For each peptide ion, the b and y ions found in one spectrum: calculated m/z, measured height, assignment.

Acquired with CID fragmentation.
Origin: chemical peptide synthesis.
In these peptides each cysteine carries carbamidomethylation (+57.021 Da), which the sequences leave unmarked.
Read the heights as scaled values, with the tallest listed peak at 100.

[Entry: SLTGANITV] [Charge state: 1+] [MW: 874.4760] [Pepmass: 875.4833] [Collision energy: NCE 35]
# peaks
302.171/1 (b3)
332.218/1 (y3)
359.193/1 (b4)
430.230/2 (b5)
446.261/4 (y4)
517.298/1 (y5)
544.273/8 (b6)
574.320/4 (y6)
657.357/100 (b7)
675.367/24 (y7)
758.404/32 (b8)
788.451/1 (y8)

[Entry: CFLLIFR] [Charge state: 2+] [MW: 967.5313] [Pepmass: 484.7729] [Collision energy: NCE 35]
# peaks
175.119/28 (y1)
308.106/34 (b2)
322.187/46 (y2)
331.223/5 (y5(2+))
421.190/65 (b3)
435.271/47 (y3)
534.274/18 (b4)
548.355/52 (y4)
647.359/12 (b5)
661.440/100 (y5)
794.427/17 (b6)
808.508/2 (y6)

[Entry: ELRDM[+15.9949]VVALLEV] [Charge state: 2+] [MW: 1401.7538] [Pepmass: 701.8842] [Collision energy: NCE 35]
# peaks
243.134/7 (b2)
247.129/4 (y2)
360.213/6 (y3)
399.235/2 (b3)
430.221/1 (b7(2+))
473.297/4 (y4)
514.262/2 (b4)
522.281/17 (b9(2+))
544.334/6 (y5)
578.823/36 (b10(2+))
580.821/1 (y10(2+))
637.363/2 (y11(2+))
643.345/100 (b11(2+))
643.403/100 (y6)
742.471/1 (y7)
760.366/4 (b6)
859.434/11 (b7)
889.506/1 (y8)
930.471/10 (b8)
1004.533/1 (y9)
1043.555/22 (b9)
1156.639/22 (b10)
1160.634/2 (y10)
1285.682/1 (b11)

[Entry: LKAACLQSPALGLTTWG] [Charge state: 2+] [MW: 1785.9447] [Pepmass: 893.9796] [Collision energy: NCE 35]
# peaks
262.119/8 (y2)
313.223/1 (b3)
363.166/14 (y3)
384.261/5 (b4)
464.214/13 (y4)
485.263/2 (b9(2+))
544.291/25 (b5)
577.298/3 (y5)
577.324/3 (b11(2+))
605.834/3 (b12(2+))
634.320/16 (y6)
657.375/24 (b6)
662.376/5 (b13(2+))
712.900/10 (b14(2+))
747.404/25 (y7)
763.424/42 (b15(2+))
785.434/92 (b7)
818.441/8 (y8)
837.438/3 (y16(2+))
856.464/100 (b16(2+))
872.466/89 (b8)
915.493/67 (y9)
969.519/6 (b9)
1002.525/61 (y10)
1040.556/36 (b10)
1130.584/21 (y11)
1153.640/87 (b11)
1210.661/16 (b12)
1243.668/14 (y12)
1323.745/74 (b13)
1403.699/10 (y13)
1424.793/42 (b14)
1474.736/3 (y14)
1525.841/15 (b15)
1545.773/13 (y15)